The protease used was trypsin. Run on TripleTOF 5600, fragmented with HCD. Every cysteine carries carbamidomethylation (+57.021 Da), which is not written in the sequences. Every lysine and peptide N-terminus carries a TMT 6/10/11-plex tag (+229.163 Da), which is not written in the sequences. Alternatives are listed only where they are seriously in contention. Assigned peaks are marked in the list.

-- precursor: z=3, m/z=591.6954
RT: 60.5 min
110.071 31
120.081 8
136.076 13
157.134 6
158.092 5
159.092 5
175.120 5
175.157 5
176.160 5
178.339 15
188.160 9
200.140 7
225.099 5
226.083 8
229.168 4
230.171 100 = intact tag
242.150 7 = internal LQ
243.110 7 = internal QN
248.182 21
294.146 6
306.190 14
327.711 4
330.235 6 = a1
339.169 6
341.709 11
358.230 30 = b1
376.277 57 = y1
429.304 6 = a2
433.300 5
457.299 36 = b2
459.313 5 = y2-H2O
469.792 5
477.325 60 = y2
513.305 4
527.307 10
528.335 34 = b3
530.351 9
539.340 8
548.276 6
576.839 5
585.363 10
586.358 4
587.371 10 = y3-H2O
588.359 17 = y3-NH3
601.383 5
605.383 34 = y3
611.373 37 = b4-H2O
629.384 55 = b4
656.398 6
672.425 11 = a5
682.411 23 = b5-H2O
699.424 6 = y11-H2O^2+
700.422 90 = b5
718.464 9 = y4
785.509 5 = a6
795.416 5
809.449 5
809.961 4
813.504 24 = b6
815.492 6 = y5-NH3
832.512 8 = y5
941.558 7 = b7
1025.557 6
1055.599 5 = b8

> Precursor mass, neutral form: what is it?
With 1.00728 as the proton mass, (m/z − 1.00728) × 3 = 1772.064 Da.

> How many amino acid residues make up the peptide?
It has 12 residues.

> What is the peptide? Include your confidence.
QVATALQNLQTK
How sure: very high, 99%
Could also be: none found